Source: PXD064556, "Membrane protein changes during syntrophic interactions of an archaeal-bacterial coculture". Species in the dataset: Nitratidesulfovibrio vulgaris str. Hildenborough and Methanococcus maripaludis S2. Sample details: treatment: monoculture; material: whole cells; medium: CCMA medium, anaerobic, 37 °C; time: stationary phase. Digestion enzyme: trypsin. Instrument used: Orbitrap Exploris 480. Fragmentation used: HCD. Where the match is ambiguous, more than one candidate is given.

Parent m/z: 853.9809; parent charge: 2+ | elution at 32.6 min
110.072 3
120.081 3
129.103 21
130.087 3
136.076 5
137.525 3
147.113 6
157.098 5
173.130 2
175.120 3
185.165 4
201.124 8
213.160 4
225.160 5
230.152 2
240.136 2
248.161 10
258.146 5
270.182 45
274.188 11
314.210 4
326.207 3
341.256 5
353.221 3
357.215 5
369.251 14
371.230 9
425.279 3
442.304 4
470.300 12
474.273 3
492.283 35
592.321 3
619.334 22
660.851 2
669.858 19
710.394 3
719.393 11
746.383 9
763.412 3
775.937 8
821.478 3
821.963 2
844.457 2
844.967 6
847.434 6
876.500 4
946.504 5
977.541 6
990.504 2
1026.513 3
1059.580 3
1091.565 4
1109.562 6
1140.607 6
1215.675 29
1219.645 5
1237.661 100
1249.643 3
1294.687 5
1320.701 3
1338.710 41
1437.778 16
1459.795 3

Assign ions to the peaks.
{"147.113": "y1", "248.161": "y2", "492.283": "y4", "763.412": "y6", "876.500": "y7", "977.541": "y8", "1140.607": "y9", "1237.661": "y10", "619.334": "y10 2+", "1338.710": "y11", "669.858": "y11 2+", "1437.778": "y12", "719.393": "y12 2+", "775.937": "y13 2+", "157.098": "b2", "270.182": "b3", "369.251": "b4", "470.300": "b5", "1215.675": "b11", "1459.795": "b13", "130.087": "y1-NH3", "230.152": "y2-H2O", "474.273": "y4-H2O", "746.383": "y6-NH3", "1219.645": "y10-H2O", "1320.701": "y11-H2O", "660.851": "y11-H2O 2+", "129.103": "a2", "341.256": "a4", "442.304": "a5", "844.967": "precursor-H2O 2+", "173.130": "internal VT-CO", "185.165": "internal VI-CO", "201.124": "internal VT", "213.160": "internal VI", "314.210": "internal IVT", "120.081": "immonium F", "136.076": "immonium Y"}

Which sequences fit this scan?
GVIVTPYTLRDPFTK - secure, 99%